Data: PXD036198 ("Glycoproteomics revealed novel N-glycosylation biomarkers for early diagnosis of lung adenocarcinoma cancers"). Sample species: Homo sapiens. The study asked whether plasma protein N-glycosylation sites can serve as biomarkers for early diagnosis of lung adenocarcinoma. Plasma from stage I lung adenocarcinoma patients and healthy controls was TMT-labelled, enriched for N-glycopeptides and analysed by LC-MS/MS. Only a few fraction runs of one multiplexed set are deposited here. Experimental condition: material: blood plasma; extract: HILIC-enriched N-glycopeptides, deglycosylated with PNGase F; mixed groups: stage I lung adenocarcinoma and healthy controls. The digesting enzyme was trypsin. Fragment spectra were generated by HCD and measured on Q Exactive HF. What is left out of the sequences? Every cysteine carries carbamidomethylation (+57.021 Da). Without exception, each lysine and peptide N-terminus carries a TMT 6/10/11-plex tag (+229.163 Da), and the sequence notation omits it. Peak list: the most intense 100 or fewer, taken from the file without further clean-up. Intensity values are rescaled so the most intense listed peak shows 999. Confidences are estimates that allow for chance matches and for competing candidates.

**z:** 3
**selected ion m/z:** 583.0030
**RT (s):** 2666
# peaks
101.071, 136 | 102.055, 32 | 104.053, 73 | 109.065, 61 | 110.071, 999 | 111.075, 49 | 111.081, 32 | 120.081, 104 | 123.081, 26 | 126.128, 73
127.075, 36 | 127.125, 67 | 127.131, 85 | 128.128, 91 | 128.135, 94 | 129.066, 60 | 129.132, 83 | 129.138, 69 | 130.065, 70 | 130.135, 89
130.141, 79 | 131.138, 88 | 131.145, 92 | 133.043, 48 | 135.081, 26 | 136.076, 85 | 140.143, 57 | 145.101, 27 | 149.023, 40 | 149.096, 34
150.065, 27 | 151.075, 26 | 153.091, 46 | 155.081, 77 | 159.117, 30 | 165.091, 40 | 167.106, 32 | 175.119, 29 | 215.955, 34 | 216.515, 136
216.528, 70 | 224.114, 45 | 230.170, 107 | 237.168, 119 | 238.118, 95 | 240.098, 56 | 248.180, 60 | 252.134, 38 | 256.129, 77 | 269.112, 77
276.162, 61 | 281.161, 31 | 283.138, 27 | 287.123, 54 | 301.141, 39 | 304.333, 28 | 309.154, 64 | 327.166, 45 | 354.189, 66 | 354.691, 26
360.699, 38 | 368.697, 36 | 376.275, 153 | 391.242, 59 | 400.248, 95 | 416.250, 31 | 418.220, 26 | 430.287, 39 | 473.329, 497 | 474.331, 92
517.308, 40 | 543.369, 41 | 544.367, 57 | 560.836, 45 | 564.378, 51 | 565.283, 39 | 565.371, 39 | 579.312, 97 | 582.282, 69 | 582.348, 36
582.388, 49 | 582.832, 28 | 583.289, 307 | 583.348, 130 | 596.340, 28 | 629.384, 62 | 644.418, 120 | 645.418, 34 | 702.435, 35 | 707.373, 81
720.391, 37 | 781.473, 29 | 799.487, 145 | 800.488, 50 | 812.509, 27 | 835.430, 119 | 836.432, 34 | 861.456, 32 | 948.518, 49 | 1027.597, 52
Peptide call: WYQQLPGTAPK (prob. 99%)
Modified residues: only the fixed ones
Chemical formula: C77[13C]8H129N17[15N]2O20
Monoisotopic mass: 1745.9870 Da
Precursor error: +0.1 ppm
Cleavages seen: 9 of 10
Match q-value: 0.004
Precursor neutral mass: 1745.987 Da
Order not shown by the fragments: G7-T8
Fragment ions:
* 101.071 = immonium Q
* 126.128 = reporter ion
* 127.125 = reporter ion
* 127.131 = reporter ion
* 128.128 = reporter ion
* 128.135 = reporter ion
* 129.132 = reporter ion
* 129.138 = reporter ion
* 130.135 = reporter ion
* 130.141 = reporter ion
* 131.138 = reporter ion
* 131.145 = reporter ion
* 136.076 = immonium Y
* 230.170 = tag ion
* 237.168 = y2^2
* 238.118 = int(PGT-H2O)
* 256.129 = int(PGT)
* 327.166 = int(PGTA)
* 376.275 = y1
* 391.242 = y6-H2O^2
* 400.248 = y6^2
* 416.250 = b1
* 473.329 = y2
* 474.331 = y2 isotope
* 544.367 = y3
* 579.312 = b2
* 702.435 = y5
* 707.373 = b3
* 781.473 = y6-H2O
* 799.487 = y6
* 800.488 = y6 isotope
* 835.430 = b4
* 836.432 = b4 isotope
* 948.518 = b5